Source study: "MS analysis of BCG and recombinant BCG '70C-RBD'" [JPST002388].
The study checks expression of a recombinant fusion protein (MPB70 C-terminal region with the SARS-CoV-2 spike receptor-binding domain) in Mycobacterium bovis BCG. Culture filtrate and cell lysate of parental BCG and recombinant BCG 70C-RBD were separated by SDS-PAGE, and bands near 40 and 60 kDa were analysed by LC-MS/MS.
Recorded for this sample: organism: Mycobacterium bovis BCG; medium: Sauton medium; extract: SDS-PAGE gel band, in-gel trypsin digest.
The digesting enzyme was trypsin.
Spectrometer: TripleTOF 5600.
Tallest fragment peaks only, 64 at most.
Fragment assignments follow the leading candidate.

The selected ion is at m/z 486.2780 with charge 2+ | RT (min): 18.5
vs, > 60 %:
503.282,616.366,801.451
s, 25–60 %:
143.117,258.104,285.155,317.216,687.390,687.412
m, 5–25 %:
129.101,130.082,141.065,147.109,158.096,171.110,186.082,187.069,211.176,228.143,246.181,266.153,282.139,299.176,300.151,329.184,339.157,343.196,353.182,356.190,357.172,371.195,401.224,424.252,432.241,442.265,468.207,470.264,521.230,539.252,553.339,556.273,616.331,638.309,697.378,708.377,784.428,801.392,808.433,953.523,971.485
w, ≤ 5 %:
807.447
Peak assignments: y2 at 246.181; y3 at 317.216; y4 at 432.241; y5 at 503.282; y6 at 616.366; y7 at 687.412; y8 at 801.451; y8^2 at 401.224; b2 at 171.110; b3 at 285.155; b4 at 356.190; y1-H2O at 129.101; y8-NH3 at 784.428; b7-NH3 at 638.309; b8-H2O at 708.377; b9-H2O at 807.447; b9-NH3 at 808.433; a2 at 143.117; internal AD at 187.069
Proposed peptide: GLNALADAVK, confident
Formula: C42H74N12O14 | Calculated mass: 970.5447 Da | Precursor mass error: -3.4 ppm | Bonds covered: 7 of 9 | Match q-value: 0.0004 | Neutral mass: 970.541 Da